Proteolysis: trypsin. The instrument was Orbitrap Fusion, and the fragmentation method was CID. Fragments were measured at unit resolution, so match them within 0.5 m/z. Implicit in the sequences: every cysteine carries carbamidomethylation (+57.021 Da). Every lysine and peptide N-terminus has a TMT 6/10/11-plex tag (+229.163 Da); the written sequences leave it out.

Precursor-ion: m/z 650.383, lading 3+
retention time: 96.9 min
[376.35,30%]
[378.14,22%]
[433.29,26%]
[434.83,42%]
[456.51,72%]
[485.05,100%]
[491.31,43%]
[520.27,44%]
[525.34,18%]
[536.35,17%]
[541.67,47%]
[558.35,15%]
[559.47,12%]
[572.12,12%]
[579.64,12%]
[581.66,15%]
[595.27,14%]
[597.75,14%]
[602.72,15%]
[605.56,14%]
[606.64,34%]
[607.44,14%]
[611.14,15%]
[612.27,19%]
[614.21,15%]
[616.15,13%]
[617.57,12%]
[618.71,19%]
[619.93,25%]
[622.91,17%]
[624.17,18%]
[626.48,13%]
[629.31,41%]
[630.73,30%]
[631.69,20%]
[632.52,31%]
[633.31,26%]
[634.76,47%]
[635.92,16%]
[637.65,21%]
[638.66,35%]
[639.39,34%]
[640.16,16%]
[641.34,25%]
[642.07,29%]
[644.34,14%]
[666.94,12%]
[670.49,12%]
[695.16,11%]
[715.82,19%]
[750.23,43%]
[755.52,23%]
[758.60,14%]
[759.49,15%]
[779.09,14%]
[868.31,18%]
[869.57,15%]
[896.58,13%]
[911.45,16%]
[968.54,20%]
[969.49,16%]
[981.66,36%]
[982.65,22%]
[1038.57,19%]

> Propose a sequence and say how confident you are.
1. GQIQVILGPM(ox)FSGK, 0.99

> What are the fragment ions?
376.35 = y1; 433.29 = y2; 520.27 = y3; 911.45 = y6; 456.51 = y6++; 968.54 = y7; 485.05 = y7++; 541.67 = y8++; 755.52 = b5; 981.66 = b7; 491.31 = b7++; 642.07 = b10++; 639.39 = b4-NH3; 750.23 = b12-H2O++; 982.65 = b7 isotope